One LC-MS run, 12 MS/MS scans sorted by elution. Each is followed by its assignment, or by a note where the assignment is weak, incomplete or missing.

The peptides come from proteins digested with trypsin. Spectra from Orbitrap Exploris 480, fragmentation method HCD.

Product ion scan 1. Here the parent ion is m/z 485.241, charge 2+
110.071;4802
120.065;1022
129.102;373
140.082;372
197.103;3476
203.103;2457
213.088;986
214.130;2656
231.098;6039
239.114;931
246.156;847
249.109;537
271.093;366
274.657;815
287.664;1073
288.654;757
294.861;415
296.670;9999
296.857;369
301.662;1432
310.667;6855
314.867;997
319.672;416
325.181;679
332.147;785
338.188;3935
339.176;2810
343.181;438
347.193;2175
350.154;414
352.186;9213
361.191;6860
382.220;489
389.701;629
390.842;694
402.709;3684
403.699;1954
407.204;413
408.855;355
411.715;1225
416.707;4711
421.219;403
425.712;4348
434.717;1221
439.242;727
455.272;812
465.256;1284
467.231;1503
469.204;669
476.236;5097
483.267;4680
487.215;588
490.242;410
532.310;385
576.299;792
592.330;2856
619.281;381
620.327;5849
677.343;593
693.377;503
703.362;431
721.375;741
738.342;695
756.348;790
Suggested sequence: GRPATHTET (very strong)
Calculated mass: 968.4676 Da; Matched intensity: 64%; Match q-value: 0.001; Precursor neutral mass: 968.467 Da
Peak annotations: 120.07 (y1); 249.11 (y2); 350.15 (y3); 487.22 (y4); 756.35 (y7); 214.13 (b2); 382.22 (b4); 483.27 (b5); 620.33 (b6); 310.67 (b6^2); 721.38 (b7); 361.19 (b7^2); 425.71 (b8^2); 231.10 (y2-H2O); 332.15 (y3-H2O); 469.20 (y4-H2O); 738.34 (y7-H2O); 197.10 (b2-NH3); 465.26 (b5-H2O); 301.66 (b6-H2O^2); 703.36 (b7-H2O); 352.19 (b7-H2O^2); 416.71 (b8-H2O^2); 455.27 (a5); 592.33 (a6); 693.38 (a7); 476.24 (parent-H2O^2); 239.11 (TH internal); 407.20 (PATH internal); 110.07 (imm. H)

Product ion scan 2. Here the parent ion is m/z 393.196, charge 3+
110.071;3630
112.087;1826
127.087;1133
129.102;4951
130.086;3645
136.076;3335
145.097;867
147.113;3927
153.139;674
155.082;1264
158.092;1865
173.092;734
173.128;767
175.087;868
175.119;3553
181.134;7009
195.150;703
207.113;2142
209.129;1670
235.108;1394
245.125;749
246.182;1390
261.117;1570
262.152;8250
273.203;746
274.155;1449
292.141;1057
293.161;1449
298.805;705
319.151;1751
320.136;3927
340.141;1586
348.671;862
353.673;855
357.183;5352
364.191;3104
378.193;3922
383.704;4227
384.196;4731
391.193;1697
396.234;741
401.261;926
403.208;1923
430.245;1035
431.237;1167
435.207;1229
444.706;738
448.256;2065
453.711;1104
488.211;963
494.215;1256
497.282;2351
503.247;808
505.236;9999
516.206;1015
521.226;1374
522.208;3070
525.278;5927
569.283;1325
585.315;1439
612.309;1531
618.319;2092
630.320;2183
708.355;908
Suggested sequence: ATVEAHHQER (moderate)
Precursor neutral mass: 1176.566 Da
Peak annotations: 175.12 (y1); 569.28 (y4); 353.67 (y5^2); 453.71 (y7^2); 503.25 (y8^2); 173.09 (b2); 158.09 (y1-NH3); 444.71 (y7-H2O^2); 155.08 (b2-H2O); 145.10 (a2); 110.07 (imm. H); 112.09 (imm. R-NH3)

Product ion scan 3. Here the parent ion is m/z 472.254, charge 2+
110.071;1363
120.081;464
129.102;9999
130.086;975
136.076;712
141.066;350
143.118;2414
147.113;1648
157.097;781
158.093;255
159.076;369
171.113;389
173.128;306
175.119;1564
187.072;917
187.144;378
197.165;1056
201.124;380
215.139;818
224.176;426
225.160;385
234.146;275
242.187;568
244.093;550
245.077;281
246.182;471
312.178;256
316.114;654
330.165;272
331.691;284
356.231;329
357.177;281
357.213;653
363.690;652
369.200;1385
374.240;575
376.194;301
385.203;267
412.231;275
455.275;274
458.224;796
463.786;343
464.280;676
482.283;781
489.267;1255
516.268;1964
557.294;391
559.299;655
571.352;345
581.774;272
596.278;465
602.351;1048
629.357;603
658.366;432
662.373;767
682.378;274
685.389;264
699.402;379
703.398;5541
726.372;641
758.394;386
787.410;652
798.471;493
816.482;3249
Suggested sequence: GVEVFGHAK (strong)
Calculated mass: 942.4923 Da; Matched intensity: 31%; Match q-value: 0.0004; Precursor neutral mass: 942.493 Da
Peak annotations: 147.11 (y1); 412.23 (y4); 559.30 (y5); 658.37 (y6); 787.41 (y7); 157.10 (b2); 130.09 (y1-NH3); 201.12 (y2-NH3); 129.10 (a2); 110.07 (imm. H); 120.08 (imm. F)

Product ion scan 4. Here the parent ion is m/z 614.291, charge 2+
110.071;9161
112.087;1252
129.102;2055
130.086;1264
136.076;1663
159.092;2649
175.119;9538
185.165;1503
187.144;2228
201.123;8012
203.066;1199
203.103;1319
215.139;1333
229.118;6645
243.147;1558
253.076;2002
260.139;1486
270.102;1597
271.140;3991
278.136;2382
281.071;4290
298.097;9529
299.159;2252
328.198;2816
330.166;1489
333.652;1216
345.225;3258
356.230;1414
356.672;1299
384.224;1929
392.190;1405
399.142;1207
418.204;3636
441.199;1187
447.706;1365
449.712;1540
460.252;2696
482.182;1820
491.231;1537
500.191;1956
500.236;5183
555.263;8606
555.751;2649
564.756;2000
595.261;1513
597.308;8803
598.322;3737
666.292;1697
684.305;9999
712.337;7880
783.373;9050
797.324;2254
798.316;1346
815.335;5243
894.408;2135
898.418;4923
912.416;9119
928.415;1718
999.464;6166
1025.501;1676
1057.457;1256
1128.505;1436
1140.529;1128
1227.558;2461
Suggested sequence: VETWN(+0.98)HDVAR (very strong)
Calculated mass: 1226.5680 Da; Matched intensity: 44%; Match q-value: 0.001; Precursor neutral mass: 1226.567 Da
Peak annotations: 175.12 (y1); 345.23 (y3); 460.25 (y4); 597.31 (y5); 299.16 (y5^2); 712.34 (y6); 356.67 (y6^2); 898.42 (y7); 449.71 (y7^2); 999.46 (y8); 500.24 (y8^2); 1128.51 (y9); 564.76 (y9^2); 229.12 (b2); 330.17 (b3); 328.20 (y3-NH3); 441.20 (y7-NH3^2); 491.23 (y8-H2O^2); 555.75 (y9-H2O^2); 201.12 (a2); 110.07 (imm. H); 112.09 (imm. R-NH3); 159.09 (imm. W)

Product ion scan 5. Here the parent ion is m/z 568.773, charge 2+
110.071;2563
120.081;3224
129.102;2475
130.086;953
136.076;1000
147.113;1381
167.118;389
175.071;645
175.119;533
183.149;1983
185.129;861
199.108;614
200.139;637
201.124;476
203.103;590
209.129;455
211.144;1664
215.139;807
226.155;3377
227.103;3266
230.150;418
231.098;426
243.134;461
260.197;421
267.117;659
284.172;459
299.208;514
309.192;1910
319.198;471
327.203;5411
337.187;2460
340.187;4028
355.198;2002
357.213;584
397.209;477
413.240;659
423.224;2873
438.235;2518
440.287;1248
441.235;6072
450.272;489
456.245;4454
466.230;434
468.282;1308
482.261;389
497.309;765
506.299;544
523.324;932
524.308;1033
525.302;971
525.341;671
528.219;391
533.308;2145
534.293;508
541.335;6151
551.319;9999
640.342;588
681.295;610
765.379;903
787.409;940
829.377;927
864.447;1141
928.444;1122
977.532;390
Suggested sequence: DSFFNHEIK (moderate)
Precursor neutral mass: 1135.531 Da
Peak annotations: 147.11 (y1); 260.20 (y2); 640.34 (y5); 787.41 (y6); 129.10 (y1-H2O); 130.09 (y1-NH3); 175.07 (a2); 110.07 (imm. H); 120.08 (imm. F)

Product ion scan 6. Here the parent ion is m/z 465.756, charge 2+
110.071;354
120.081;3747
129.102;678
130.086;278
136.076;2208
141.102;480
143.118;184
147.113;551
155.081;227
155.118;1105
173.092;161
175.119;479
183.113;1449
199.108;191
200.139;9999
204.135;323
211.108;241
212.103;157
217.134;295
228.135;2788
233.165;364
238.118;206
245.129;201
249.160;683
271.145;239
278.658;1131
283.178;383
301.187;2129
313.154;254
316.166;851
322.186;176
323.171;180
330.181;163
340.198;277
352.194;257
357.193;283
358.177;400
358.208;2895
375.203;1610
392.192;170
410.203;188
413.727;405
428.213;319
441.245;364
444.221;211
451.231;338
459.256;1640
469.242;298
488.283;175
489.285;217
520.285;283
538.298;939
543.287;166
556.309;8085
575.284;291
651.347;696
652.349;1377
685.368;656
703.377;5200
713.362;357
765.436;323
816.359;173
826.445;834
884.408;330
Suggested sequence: NLFPTGPGK (very strong)
Calculated mass: 929.4971 Da; Matched intensity: 74%; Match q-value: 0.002; Precursor neutral mass: 929.497 Da
Peak annotations: 147.11 (y1); 204.14 (y2); 301.19 (y3); 358.21 (y4); 459.26 (y5); 556.31 (y6); 278.66 (y6^2); 703.38 (y7); 352.19 (y7^2); 228.14 (b2); 375.20 (b3); 129.10 (y1-H2O); 130.09 (y1-NH3); 283.18 (y3-H2O); 340.20 (y4-H2O); 441.25 (y5-H2O); 538.30 (y6-H2O); 685.37 (y7-H2O); 211.11 (b2-NH3); 357.19 (b3-H2O); 358.18 (b3-NH3); 200.14 (a2); 155.08 (GP internal); 199.11 (PT internal); 212.10 (GPG internal); 217.13 (FP-CO internal); 245.13 (FP internal); 410.20 (PTGPG internal); 120.08 (imm. F)

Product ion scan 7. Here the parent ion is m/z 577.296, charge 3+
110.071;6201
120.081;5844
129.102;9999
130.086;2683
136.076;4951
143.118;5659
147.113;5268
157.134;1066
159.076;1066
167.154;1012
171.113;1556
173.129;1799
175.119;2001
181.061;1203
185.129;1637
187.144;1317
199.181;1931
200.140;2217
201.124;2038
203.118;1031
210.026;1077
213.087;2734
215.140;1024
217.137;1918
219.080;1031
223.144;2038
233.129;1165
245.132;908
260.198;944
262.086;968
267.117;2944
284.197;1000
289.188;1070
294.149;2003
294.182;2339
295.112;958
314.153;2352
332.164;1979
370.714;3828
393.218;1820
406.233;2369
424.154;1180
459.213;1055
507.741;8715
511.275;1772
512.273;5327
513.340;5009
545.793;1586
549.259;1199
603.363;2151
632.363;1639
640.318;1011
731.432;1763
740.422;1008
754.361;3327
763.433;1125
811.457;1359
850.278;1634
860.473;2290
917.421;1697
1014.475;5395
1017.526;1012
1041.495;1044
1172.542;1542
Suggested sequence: LSELIGTPYNEHQAR with an M+2 precursor (very strong)
Calculated mass: 1726.8638 Da; Matched intensity: 30%; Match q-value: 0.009; Precursor neutral mass: 1728.866 Da (M+2 peak)
Peak annotations: 175.12 (y1); 511.28 (y4); 640.32 (y5); 754.36 (y6); 917.42 (y7); 459.21 (y7^2); 1014.48 (y8); 507.74 (y8^2); 1172.54 (y10); 201.12 (b2); 811.46 (b8); 549.26 (y9-H2O^2); 173.13 (a2); 284.20 (LIG internal); 110.07 (imm. H); 136.08 (imm. Y)

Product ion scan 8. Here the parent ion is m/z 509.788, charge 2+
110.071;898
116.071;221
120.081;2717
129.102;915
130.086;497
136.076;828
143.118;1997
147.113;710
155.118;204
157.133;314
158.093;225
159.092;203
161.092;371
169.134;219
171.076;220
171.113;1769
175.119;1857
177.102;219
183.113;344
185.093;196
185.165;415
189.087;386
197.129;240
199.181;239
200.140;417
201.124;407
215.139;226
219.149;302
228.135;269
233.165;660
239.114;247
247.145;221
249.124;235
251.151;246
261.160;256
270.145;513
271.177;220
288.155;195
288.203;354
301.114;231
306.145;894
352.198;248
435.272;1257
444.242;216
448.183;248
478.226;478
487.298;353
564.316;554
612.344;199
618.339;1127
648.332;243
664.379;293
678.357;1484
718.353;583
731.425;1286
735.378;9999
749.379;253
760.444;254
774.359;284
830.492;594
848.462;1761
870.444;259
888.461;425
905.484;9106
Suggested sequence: IGIGNEFIR (very strong)
Calculated mass: 1017.5607 Da; Matched intensity: 68%; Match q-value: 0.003; Precursor neutral mass: 1017.561 Da
Peak annotations: 175.12 (y1); 288.20 (y2); 435.27 (y3); 564.32 (y4); 678.36 (y5); 735.38 (y6); 848.46 (y7); 905.48 (y8); 171.11 (b2); 158.09 (y1-NH3); 271.18 (y2-NH3); 718.35 (y6-NH3); 888.46 (y8-NH3); 444.24 (y8-H2O^2); 143.12 (a2); 228.14 (GIG internal); 233.17 (FI-CO internal); 261.16 (FI internal); 301.11 (GNE internal); 448.18 (GNEF internal); 120.08 (imm. F)

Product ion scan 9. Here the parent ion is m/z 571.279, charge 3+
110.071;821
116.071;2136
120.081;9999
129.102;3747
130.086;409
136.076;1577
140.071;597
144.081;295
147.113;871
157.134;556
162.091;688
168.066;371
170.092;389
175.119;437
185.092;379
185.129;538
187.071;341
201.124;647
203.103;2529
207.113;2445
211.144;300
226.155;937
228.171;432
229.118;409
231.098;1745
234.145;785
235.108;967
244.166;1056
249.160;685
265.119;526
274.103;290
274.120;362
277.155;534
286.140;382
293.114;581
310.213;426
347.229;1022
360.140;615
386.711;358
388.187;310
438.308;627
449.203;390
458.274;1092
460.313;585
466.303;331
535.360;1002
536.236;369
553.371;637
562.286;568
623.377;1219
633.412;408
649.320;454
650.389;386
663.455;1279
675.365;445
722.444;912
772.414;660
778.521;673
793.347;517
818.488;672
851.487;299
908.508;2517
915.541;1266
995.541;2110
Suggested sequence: SLHDEGPGFPFFHPK (strong)
Calculated mass: 1710.8154 Da; Matched intensity: 33%; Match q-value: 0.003; Precursor neutral mass: 1710.815 Da
Peak annotations: 147.11 (y1); 244.17 (y2); 675.37 (y5); 772.41 (y6); 386.71 (y6^2); 201.12 (b2); 793.35 (b8); 129.10 (y1-H2O); 130.09 (y1-NH3); 226.16 (y2-H2O); 110.07 (imm. H); 120.08 (imm. F)

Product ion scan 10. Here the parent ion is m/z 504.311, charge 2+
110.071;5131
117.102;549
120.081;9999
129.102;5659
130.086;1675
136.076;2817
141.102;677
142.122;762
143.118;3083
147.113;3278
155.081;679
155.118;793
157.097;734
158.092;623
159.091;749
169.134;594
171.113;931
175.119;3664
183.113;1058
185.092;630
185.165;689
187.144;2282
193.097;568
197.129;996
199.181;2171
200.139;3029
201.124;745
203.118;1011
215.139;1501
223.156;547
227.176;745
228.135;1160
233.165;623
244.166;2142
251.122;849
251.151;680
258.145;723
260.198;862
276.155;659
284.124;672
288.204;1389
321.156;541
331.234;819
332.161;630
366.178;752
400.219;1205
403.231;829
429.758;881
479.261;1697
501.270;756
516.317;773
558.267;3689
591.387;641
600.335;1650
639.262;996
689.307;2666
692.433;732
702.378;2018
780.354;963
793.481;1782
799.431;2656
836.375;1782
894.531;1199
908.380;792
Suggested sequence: ITTTFIALK (very strong)
Calculated mass: 1006.6063 Da; Matched intensity: 32%; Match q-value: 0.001; Precursor neutral mass: 1006.607 Da
Peak annotations: 147.11 (y1); 260.20 (y2); 331.23 (y3); 591.39 (y5); 692.43 (y6); 793.48 (y7); 894.53 (y8); 215.14 (b2); 129.10 (y1-H2O); 130.09 (y1-NH3); 197.13 (b2-H2O); 187.14 (a2); 120.08 (imm. F)

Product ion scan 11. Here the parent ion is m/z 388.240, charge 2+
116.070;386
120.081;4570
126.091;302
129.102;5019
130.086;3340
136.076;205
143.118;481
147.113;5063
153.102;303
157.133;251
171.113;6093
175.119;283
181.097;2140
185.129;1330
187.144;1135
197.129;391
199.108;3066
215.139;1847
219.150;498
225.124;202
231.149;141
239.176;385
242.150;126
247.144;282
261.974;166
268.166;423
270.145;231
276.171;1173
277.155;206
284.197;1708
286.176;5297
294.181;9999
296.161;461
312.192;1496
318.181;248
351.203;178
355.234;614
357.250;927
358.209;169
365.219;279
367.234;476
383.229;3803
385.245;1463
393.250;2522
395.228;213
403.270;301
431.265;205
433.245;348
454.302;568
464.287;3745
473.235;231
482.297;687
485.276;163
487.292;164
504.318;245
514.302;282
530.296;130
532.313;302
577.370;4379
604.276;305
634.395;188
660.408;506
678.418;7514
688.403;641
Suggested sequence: PTLAVFK (very strong)
Calculated mass: 774.4640 Da; Matched intensity: 90%; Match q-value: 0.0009; Precursor neutral mass: 774.465 Da
Peak annotations: 147.11 (y1); 294.18 (y2); 393.25 (y3); 464.29 (y4); 577.37 (y5); 678.42 (y6); 199.11 (b2); 312.19 (b3); 383.23 (b4); 482.30 (b5); 129.10 (y1-H2O); 130.09 (y1-NH3); 276.17 (y2-H2O); 277.16 (y2-NH3); 660.41 (y6-H2O); 181.10 (b2-H2O); 365.22 (b4-H2O); 171.11 (a2); 284.20 (a3); 355.23 (a4); 454.30 (a5); 157.13 (LA-CO internal); 185.13 (LA internal); 187.14 (TL-CO internal); 197.13 (TL-H2O internal); 215.14 (TL internal); 219.15 (VF-CO internal); 247.14 (VF internal); 268.17 (TLA-H2O internal); 286.18 (TLA internal); 318.18 (AVF internal); 385.25 (TLAV internal); 431.27 (LAVF internal); 120.08 (imm. F)

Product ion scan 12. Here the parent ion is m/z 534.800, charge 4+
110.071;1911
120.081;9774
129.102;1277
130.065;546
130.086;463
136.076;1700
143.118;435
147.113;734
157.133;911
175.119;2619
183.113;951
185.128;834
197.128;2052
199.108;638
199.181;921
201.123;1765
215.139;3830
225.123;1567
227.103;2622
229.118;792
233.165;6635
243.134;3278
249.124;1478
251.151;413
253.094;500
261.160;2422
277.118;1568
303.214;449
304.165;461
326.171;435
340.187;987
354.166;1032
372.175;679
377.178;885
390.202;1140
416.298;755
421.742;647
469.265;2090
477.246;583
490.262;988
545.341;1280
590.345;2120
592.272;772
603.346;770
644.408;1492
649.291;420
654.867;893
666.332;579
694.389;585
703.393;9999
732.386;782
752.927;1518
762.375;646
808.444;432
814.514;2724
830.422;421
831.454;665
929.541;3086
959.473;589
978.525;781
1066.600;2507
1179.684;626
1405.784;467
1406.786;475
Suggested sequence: LFELEVPEIHDGLVEIKGV (strong)
Calculated mass: 2135.1514 Da; Matched intensity: 76%; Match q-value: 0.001; Precursor neutral mass: 2135.171 Da
Peak annotations: 545.34 (y5); 644.41 (y6); 814.51 (y8); 929.54 (y9); 1066.60 (y10); 1179.68 (y11); 590.35 (y11^2); 654.87 (y12^2); 1405.78 (y13); 703.39 (y13^2); 469.27 (y13^3); 752.93 (y14^2); 261.16 (b2); 390.20 (b3); 694.39 (y13-H2O^2); 808.44 (y15-H2O^2); 233.17 (a2); 197.13 (VP internal); 199.11 (PE-CO internal); 201.12 (EV-CO internal); 215.14 (EL-CO internal); 225.12 (EL-H2O internal); 227.10 (PE internal); 229.12 (EV internal); 243.13 (EL internal); 249.12 (FE-CO internal); 251.15 (IH internal); 253.09 (HD internal); 277.12 (FE internal); 326.17 (EVP internal); 340.19 (PEI internal); 477.25 (PEIH internal); 110.07 (imm. H); 120.08 (imm. F); 1406.79 (y13 M+1)